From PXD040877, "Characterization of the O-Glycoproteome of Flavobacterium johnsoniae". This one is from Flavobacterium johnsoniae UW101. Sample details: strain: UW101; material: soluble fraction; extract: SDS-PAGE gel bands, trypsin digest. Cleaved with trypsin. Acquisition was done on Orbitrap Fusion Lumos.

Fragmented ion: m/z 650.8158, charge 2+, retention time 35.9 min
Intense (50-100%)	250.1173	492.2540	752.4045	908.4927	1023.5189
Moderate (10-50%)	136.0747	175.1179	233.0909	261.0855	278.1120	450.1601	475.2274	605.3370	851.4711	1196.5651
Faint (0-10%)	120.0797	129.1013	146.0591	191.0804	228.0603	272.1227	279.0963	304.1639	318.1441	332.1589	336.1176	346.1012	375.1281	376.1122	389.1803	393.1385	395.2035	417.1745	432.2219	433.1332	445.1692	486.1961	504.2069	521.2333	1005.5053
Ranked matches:
1. NYN[Deamidated]GVFLPGYR (confidence 0.99)
Monoisotopic mass: 1299.6248 Da | Mass error: -5.9 ppm | Matched intensity: 86% | Bonds covered: 8 of 10 | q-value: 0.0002 | Protein's organism: Flavobacterium johnsoniae | Observed mass: 1299.617 Da
Peak identities: y1 at 175.1179 | y3 at 395.2035 | y4 at 492.2540 | y5 at 605.3370 | y6 at 752.4045 | y7 at 851.4711 | y8 at 908.4927 | y9 at 1023.5189 | b2 at 278.1120 | b3 at 393.1385 | b4 at 450.1601 | y4-17 at 475.2274 | b2-17 at 261.0855 | b3-18 at 375.1281 | b3-17 at 376.1122 | b4-17 at 433.1332 | a2 at 250.1173 | internal N[Deamidated]GV at 272.1227 | internal YN[Deamidated] at 279.0963 | internal GVF at 304.1639 | internal PGY at 318.1441 | internal YN[Deamidated]G at 336.1176 | Imm-F at 120.0797 | Imm-Y at 136.0747